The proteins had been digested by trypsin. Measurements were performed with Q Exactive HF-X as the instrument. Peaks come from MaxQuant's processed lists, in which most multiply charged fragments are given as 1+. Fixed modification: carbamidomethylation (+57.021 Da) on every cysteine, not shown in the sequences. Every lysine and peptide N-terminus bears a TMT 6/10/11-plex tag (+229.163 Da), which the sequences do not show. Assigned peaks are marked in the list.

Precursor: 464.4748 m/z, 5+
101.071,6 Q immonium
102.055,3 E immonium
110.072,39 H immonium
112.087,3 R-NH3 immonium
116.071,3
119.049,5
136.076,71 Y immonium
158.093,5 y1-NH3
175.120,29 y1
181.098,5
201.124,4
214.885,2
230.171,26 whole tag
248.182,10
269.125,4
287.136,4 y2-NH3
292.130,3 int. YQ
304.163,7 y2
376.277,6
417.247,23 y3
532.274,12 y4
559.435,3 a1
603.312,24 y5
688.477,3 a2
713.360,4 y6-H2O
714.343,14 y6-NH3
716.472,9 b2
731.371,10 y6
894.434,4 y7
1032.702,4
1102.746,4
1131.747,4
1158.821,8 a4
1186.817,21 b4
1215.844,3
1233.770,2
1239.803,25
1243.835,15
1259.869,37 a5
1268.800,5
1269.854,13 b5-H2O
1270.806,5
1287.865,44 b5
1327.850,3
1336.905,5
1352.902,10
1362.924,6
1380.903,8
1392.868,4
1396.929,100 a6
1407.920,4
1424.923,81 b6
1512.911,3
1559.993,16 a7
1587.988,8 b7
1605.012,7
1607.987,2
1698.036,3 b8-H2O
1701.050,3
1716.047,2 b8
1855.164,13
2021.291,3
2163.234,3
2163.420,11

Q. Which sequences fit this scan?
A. KELKTHYQADIER [99%]

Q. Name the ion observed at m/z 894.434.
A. The ion at m/z 894.434 is y7, corresponding to the last 7 residues (YQADIER), charge 1+.

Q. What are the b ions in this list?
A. b2, b4, b5, b6, b7 and b8.